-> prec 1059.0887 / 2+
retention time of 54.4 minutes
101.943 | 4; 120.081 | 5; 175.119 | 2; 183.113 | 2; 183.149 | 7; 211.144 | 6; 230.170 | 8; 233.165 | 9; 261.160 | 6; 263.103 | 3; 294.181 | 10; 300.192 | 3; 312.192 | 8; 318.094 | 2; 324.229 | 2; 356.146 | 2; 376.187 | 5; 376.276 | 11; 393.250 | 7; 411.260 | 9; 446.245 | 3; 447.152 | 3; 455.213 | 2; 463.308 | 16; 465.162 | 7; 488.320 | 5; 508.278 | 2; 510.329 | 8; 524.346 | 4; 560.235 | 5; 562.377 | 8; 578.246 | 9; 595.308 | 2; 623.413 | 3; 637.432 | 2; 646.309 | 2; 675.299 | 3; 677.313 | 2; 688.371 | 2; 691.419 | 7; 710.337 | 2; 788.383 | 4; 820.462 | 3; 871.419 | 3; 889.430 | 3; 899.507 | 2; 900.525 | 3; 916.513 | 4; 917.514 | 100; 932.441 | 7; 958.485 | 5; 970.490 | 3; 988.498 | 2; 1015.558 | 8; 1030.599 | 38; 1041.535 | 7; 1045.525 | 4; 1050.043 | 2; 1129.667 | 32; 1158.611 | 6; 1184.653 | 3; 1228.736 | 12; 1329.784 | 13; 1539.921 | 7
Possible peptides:
1. LFDSDPITVVLPEEVSK[TMT6plex]	99%
Molecular formula: C94[13C]4H158N19[15N]O31 | Mass error: +5.8 ppm | From protein: Clusterin (Clu, Q06890) | Position in protein: 408-424 | Taxon: Mus musculus
Labelled peaks:
101.943 | 4 = unassigned; 120.081 | 5 = imm F; 175.119 | 2 = unassigned; 183.113 | 2 = unassigned; 183.149 | 7 = internal PI-CO; 211.144 | 6 = internal PI; 230.170 | 8 = whole tag; 233.165 | 9 = a_2; 261.160 | 6 = b_2; 263.103 | 3 = internal FD; 294.181 | 10 = internal PIT-H2O; 300.192 | 3 = internal TVV; 312.192 | 8 = internal PIT; 318.094 | 2 = internal DSD; 324.229 | 2 = unassigned; 356.146 | 2 = internal PEE; 376.187 | 5 = b_3; 376.276 | 11 = y_1; 393.250 | 7 = unassigned; 411.260 | 9 = internal PITV; 446.245 | 3 = unassigned; 447.152 | 3 = unassigned; 455.213 | 2 = internal PEEV; 463.308 | 16 = y_2; 465.162 | 7 = internal FDSD; 488.320 | 5 = unassigned; 508.278 | 2 = unassigned; 510.329 | 8 = internal PITVV; 524.346 | 4 = unassigned; 560.235 | 5 = b_5-H2O; 562.377 | 8 = y_3; 578.246 | 9 = b_5; 595.308 | 2 = unassigned; 623.413 | 3 = internal PITVVL; 637.432 | 2 = unassigned; 646.309 | 2 = unassigned; 675.299 | 3 = b_6; 677.313 | 2 = unassigned; 688.371 | 2 = unassigned; 691.419 | 7 = y_4; 710.337 | 2 = unassigned; 788.383 | 4 = b_7; 820.462 | 3 = y_5; 871.419 | 3 = b_8-H2O; 889.430 | 3 = b_8; 899.507 | 2 = y_6-H2O; 900.525 | 3 = unassigned; 916.513 | 4 = unassigned; 917.514 | 100 = y_6; 932.441 | 7 = unassigned; 958.485 | 5 = unassigned; 970.490 | 3 = b_9-H2O; 988.498 | 2 = b_9; 1015.558 | 8 = unassigned; 1030.599 | 38 = y_7; 1041.535 | 7 = unassigned; 1045.525 | 4 = unassigned; 1050.043 | 2 = unassigned; 1129.667 | 32 = y_8; 1158.611 | 6 = unassigned; 1184.653 | 3 = unassigned; 1228.736 | 12 = y_9; 1329.784 | 13 = y_10; 1539.921 | 7 = y_12

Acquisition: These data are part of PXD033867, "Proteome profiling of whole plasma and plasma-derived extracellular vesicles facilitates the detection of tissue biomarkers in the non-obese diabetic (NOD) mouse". In terms of species, the sample is from Mus musculus. The sample: strain: NOD; fraction: HiRIEF fraction 01. Enzyme: trypsin. Setup: Q Exactive HF, HCD.